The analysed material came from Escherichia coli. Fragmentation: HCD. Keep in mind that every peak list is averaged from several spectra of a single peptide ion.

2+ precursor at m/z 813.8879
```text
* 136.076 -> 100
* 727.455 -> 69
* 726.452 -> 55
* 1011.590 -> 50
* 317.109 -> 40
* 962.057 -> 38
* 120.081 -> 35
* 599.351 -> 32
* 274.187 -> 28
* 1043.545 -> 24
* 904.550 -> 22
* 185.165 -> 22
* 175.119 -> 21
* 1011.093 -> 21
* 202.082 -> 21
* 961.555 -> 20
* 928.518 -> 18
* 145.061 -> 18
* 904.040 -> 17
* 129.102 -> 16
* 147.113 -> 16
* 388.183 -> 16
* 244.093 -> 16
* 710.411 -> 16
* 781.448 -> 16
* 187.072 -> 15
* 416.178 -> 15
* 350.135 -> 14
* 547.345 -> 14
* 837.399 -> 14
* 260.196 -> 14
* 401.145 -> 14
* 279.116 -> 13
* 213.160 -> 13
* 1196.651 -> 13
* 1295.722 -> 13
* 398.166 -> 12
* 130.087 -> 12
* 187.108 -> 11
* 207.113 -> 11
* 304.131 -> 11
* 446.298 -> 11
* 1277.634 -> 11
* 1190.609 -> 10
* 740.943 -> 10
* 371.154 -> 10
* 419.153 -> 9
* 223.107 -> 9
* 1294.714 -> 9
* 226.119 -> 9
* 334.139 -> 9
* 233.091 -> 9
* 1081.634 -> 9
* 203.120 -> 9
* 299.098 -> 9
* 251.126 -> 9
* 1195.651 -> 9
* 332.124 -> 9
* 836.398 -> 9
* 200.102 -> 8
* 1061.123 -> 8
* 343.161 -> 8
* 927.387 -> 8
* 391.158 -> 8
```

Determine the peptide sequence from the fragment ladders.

A neutral mass of 1625.761 Da follows from the precursor at m/z 813.8879 with charge 2+.

With water plus a proton (19.018) as the starting point, the y ladder from the C-terminus reads:
y1 147.113: +128.095 = K
y2 260.196: +113.083 = L/I
y4 446.298: +186.102 = a mass that would fit S + V
y5 547.345: +101.047 = T
y6 710.411: +163.066 = Y
y7 781.448: +71.037 = A
y8 928.518: +147.070 = F
y9 1043.545: +115.027 = D
y10 1190.609: +147.064 = F
y11 1277.634: +87.025 = S
Delta mass, final y ion to intact peptide (MH+): 349.13 = a mass that would fit W + Y

b series, reading in from the N-terminus, initial value a proton (1.007):
b 187.072: +186.065 = a mass that would fit W, or A + D, or E + G
b 350.135: +163.063 = Y

Sequence with mass gaps: {186.065}YSFDFAYT{186.102}LK. Leu and Ile weigh the same, so both are written L.

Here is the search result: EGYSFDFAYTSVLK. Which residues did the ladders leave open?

186.065 = EG (calculated 186.064)
186.102 = SV (calculated 186.100)
The peptide's calculated mass is 1625.761 Da.

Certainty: 99%
Annotation: 147.11 is y1 +K, 260.20 is y2 +L, 446.30 is y4 +SV, 547.35 is y5 +T, 710.41 is y6 +Y, 781.45 is y7 +A, 928.52 is y8 +F, 1043.55 is y9 +D, 1190.61 is y10 +F, 1277.63 is y11 +S, 187.07 is b2 +EG, 350.14 is b3 +Y, 129.10 is y1-H2O, 130.09 is y1-NH3, 332.12 is b3-H2O, 419.15 is b4-H2O, 334.14 is internal-DFA, 398.17 is internal-YSF, 120.08 is imm. F, 136.08 is imm. Y